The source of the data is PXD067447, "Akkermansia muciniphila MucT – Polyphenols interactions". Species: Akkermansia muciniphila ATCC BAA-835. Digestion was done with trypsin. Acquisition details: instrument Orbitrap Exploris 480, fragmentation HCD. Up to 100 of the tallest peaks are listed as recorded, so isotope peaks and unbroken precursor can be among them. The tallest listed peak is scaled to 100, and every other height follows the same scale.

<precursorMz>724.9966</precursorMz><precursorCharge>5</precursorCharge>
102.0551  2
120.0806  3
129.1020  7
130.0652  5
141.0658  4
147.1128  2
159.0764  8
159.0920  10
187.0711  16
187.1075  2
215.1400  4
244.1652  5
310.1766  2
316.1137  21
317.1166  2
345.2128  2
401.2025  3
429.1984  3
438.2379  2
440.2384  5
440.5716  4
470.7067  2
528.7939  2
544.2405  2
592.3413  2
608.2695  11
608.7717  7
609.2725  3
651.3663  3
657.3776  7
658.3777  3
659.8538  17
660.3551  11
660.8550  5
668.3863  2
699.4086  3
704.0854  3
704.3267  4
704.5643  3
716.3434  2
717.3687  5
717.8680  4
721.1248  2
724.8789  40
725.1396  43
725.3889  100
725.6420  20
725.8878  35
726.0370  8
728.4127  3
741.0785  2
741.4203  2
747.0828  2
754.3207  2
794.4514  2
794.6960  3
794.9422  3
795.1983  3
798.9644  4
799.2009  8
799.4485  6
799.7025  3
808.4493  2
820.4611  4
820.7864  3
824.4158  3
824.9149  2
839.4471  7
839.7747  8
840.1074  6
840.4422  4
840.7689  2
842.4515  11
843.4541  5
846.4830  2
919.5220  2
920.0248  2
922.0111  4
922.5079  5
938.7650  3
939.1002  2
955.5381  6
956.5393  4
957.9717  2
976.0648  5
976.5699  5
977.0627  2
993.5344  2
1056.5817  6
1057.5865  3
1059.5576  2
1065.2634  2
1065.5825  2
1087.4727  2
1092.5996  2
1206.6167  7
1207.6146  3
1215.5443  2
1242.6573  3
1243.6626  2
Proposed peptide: GEEIPAGEKGKITSTLTLKNPTLWTLNAPHLYK
Match confidence: 90%
Next best: nothing close
Chemical formula: C165H266N42O49 | Monoisotopic mass: 3619.9614 Da | Bond coverage: 11 of 32 | Protein: Glycoside hydrolase family 2 sugar binding (Amuc_0290, B2UMS6) | Species: Akkermansia muciniphila | Order taken from the database: G1-E2, P5-L23, P29-L31
What each peak is: 102.0551 immonium E | 129.1020 y(1)-H2O | 147.1128 y(1) | 159.0764 a(2) | 159.0920 immonium W | 187.0711 b(2) | 310.1766 y(2) | 316.1137 b(3) | 317.1166 b(3) isotope | 401.2025 a(4) | 429.1984 b(4) | 528.7939 y(9)++ | 657.3776 y(5) | 658.3777 y(5) isotope | 728.4127 y(6) | 842.4515 y(7) | 843.4541 y(7) isotope | 955.5381 y(8) | 956.5393 y(8) isotope | 1056.5817 y(9) | 1057.5865 y(9) isotope | 1242.6573 y(10) | 1243.6626 y(10) isotope